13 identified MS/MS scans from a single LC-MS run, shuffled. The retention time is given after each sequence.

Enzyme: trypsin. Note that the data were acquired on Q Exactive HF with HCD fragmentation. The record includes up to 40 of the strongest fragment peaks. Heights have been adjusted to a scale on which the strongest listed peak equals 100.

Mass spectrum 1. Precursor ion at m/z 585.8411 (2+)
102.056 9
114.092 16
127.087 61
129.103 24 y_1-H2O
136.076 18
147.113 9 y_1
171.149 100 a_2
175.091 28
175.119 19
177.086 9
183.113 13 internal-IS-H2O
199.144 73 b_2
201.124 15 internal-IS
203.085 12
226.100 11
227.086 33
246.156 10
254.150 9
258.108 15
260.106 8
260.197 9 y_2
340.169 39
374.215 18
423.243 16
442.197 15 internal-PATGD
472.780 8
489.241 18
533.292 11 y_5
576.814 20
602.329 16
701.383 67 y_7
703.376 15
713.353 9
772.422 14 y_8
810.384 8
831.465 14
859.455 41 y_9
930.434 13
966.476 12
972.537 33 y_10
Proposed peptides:
* VVISAPATGDLK - 99%
Elution time: 31.2 minutes

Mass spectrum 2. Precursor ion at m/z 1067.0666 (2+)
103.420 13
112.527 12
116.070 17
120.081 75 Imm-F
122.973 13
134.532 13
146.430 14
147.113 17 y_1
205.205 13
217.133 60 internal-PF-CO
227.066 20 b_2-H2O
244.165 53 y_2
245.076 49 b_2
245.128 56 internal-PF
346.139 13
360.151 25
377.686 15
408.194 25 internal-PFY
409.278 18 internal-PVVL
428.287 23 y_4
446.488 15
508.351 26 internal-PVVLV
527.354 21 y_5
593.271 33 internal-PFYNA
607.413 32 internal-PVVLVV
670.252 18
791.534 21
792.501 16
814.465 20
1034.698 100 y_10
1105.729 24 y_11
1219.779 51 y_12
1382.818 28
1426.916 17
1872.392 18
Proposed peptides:
* EDFDPFYNAPVVLVVLAPK - 99%
Elution time: 52.4 minutes

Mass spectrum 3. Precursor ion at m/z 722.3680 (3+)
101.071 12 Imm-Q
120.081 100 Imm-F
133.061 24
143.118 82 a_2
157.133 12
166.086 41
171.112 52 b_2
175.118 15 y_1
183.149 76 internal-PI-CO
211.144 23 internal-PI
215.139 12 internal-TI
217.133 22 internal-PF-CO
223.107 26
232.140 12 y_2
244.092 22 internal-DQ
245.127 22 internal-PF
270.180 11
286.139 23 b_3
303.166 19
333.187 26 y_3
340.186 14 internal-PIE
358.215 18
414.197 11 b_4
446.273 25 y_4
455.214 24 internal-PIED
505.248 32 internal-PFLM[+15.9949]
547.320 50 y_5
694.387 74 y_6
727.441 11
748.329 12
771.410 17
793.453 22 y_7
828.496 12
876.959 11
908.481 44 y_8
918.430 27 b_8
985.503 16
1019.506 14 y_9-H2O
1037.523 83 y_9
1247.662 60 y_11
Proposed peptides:
* AVDQPFLM[+15.9949]PIEDVFTITGR - 99%
Elution time: 52.2 minutes

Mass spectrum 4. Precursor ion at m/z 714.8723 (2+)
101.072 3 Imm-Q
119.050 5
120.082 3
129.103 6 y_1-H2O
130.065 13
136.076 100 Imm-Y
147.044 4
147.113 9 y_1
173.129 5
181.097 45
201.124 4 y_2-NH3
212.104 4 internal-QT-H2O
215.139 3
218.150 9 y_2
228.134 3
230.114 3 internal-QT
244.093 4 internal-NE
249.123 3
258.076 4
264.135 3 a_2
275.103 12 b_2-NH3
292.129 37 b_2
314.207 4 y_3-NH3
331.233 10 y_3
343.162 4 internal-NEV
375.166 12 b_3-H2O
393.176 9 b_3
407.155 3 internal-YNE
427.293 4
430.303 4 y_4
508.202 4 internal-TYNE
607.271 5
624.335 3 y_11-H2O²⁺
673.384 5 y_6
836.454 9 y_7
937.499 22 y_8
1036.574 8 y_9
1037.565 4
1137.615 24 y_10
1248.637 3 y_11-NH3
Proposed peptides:
* YQTVTYNEVLAK - 99%
Elution time: 32.7 minutes

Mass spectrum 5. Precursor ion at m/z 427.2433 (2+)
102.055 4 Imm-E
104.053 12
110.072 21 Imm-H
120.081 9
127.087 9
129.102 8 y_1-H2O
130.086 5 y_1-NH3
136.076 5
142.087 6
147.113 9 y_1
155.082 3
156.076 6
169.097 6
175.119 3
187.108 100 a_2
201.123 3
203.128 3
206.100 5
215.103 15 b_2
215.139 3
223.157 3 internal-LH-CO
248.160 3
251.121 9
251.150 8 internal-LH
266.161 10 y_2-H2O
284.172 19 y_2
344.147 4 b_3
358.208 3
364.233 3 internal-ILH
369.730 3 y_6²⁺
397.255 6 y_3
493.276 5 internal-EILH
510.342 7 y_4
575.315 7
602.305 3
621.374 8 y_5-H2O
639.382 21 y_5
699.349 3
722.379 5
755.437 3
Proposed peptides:
* DVEILHK - 99%
Elution time: 18.8 minutes

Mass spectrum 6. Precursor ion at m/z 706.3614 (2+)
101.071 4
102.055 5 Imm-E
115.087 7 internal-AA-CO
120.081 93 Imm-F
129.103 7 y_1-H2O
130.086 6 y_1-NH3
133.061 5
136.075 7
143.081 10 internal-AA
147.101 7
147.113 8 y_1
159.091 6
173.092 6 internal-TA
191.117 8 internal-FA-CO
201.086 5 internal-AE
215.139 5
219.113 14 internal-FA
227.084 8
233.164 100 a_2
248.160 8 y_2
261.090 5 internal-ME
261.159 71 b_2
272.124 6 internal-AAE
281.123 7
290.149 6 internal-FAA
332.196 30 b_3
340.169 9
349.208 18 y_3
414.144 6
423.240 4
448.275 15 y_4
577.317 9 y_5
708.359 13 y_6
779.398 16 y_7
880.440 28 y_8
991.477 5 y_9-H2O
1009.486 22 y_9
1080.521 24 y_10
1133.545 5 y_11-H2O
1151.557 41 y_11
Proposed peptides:
* LFAAETAMEVTTK - 99%
Elution time: 49.4 minutes

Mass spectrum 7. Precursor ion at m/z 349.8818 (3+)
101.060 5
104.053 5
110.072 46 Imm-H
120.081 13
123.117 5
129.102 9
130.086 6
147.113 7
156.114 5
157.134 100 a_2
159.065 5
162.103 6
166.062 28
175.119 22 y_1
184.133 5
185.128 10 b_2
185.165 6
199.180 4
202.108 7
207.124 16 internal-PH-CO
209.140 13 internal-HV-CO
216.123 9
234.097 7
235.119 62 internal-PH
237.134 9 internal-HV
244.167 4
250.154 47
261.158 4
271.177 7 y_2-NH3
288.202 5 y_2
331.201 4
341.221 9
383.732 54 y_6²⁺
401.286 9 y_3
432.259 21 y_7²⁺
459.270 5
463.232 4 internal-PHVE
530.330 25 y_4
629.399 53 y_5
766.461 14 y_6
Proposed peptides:
* AIPHVEIIR - 99%
Elution time: 30.3 minutes

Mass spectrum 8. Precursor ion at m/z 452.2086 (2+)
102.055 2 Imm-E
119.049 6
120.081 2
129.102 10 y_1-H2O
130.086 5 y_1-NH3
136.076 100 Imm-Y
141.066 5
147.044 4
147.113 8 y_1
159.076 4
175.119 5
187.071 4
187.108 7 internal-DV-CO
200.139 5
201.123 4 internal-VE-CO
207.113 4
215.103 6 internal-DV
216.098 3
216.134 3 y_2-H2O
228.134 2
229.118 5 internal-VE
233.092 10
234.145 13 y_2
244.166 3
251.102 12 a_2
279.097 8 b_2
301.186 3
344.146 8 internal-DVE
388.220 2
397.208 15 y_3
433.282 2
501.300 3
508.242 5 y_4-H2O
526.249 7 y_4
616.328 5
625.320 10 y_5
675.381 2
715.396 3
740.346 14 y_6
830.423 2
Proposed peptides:
* YDVEYSK - 99%
Elution time: 17.2 minutes

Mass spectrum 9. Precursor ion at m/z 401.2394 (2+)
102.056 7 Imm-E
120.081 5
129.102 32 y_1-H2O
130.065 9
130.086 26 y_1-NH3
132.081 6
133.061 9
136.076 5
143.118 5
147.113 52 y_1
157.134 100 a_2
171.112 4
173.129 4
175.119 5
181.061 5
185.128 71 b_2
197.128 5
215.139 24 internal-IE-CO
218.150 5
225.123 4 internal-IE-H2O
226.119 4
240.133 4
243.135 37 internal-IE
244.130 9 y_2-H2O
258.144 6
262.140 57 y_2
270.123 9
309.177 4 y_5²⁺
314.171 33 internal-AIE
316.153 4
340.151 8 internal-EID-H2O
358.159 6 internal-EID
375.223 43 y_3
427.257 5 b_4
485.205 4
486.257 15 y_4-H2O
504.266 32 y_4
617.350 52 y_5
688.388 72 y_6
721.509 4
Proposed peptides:
* IAIEIDK - 99%
Elution time: 27.3 minutes

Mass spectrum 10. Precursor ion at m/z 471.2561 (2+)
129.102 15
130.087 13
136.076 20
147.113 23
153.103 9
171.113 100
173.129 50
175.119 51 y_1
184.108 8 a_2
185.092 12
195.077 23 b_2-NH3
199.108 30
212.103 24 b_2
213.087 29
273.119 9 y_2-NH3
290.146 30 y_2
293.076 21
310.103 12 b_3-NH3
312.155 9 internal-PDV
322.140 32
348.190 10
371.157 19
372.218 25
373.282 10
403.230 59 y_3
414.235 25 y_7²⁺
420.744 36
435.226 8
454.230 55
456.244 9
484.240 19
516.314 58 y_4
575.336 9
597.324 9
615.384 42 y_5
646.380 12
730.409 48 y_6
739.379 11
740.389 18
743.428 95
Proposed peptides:
* NPDVLIDR - 99%
Probable second peptide in the scan: TPPASDLLK [z=2] - y_1 at 147.113; b_2 at 199.108; y_3 at 373.282; b_5 at 454.230; y_5 at 575.336; y_6 at 646.380; y_7 at 743.428
Elution time: 25.7 minutes

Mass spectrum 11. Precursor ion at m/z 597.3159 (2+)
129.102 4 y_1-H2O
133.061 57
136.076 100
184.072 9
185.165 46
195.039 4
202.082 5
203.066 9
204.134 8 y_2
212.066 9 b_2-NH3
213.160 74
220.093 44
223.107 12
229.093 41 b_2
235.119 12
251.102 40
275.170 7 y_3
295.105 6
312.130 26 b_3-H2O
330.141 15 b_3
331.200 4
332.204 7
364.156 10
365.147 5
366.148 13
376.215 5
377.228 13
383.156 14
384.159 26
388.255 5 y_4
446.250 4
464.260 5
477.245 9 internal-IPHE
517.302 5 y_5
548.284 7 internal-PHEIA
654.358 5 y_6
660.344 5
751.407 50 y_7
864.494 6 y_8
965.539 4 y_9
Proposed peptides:
* NNTIPHEIAGK - 99%
Elution time: 16.6 minutes

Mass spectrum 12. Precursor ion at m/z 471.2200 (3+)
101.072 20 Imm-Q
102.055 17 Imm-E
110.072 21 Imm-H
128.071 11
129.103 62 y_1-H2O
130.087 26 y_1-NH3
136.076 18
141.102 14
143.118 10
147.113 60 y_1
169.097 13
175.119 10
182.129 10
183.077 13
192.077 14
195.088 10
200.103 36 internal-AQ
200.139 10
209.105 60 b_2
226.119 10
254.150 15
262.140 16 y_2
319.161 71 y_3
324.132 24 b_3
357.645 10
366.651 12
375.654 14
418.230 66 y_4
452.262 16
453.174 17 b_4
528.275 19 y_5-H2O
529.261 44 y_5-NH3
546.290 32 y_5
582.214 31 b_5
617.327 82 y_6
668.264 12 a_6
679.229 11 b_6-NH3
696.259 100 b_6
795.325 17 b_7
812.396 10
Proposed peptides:
* AHDEENVAQVGDK - 99%
Elution time: 11.2 minutes

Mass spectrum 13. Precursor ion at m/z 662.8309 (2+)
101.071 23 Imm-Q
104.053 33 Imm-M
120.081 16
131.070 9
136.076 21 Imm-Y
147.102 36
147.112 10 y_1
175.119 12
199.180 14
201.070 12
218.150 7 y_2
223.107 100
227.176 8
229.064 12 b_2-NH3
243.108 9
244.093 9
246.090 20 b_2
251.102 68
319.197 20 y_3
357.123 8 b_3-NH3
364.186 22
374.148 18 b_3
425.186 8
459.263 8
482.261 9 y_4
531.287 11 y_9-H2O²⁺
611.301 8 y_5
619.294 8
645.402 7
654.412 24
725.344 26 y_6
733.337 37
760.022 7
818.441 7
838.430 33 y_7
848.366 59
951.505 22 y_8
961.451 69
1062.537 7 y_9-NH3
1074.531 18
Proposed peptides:
* MNQLINEYTAK - 99%
Elution time: 40.2 minutes